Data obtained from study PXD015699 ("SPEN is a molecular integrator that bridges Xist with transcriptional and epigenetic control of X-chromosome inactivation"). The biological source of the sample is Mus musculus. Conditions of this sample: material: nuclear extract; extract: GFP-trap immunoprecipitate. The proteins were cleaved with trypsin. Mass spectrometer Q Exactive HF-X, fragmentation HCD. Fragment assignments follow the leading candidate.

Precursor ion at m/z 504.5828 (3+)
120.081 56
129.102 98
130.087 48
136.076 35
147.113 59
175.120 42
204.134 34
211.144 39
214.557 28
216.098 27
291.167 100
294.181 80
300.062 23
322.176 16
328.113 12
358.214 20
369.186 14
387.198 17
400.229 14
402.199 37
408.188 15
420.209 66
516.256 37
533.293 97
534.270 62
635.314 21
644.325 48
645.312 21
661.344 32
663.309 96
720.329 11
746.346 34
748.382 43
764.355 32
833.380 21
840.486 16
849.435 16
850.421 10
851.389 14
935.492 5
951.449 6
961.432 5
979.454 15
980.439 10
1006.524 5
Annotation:
120.081  imm(F)
129.102  y1-H2O
130.087  y1-NH3
147.113  y1
204.134  y2
216.098  internal SQ
291.167  y3
322.176  y6-H2O²⁺
369.186  b3-H2O
387.198  b3
402.199  y4-H2O
420.209  y4
516.256  b4-H2O
533.293  y5
534.270  b4
635.314  a5
644.325  y6-NH3
661.344  y6
663.309  b5
746.346  b6-H2O
748.382  y7
764.355  b6
833.380  b7-H2O
849.435  y8
851.389  b7
951.449  a8
961.432  b8-H2O
979.454  b8
Ranking:
* ERTFETSQLESGK	99%
Modified residues: none; Monoisotopic mass: 1510.7264 Da; Precursor mass error: +0.1 ppm; Explained intensity: 75%; Cleavages seen: 10 of 12; Organism: Mus musculus; Neutral mass: 1510.727 Da; Order not fixed by the main ion series: E1-T3